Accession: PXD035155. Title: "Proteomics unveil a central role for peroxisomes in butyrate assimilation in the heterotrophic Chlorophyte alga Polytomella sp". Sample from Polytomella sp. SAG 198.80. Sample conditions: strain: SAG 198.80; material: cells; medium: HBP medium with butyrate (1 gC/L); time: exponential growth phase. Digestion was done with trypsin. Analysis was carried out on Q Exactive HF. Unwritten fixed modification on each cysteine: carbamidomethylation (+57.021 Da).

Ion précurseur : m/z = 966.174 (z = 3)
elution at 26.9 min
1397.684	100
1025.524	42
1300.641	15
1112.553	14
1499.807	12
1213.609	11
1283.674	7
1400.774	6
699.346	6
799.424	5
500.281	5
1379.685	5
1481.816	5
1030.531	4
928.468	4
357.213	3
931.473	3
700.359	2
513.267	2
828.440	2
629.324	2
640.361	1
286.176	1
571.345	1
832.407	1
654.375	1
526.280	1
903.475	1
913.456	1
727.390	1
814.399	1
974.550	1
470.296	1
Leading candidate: SVVAITSSTKPETVVPSTSPEVAEPVER, 0.99
Chemical formula: C125H210N32O46 | Calculated monoisotopic mass: 2895.5077 Da | Explained intensity: 95% | Cleavages seen: 17 of 27 | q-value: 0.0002
Marked peaks:
286.176,b3
357.213,b4
470.296,b5
500.281,y4
513.267,y9(2+)
571.345,b6
629.324,y5
640.361,b7-H2O
699.346,y13(2+)
700.359,y6
727.390,b8-H2O
799.424,y7
828.440,b9-H2O
913.456,y17(2+)
928.468,y8
974.550,b10
1025.524,y9
1112.553,y10
1213.609,y11
1283.674,b13-H2O
1300.641,y12
1379.685,y13-H2O
1397.684,y13
1400.774,b14
1481.816,b15-H2O
1499.807,b15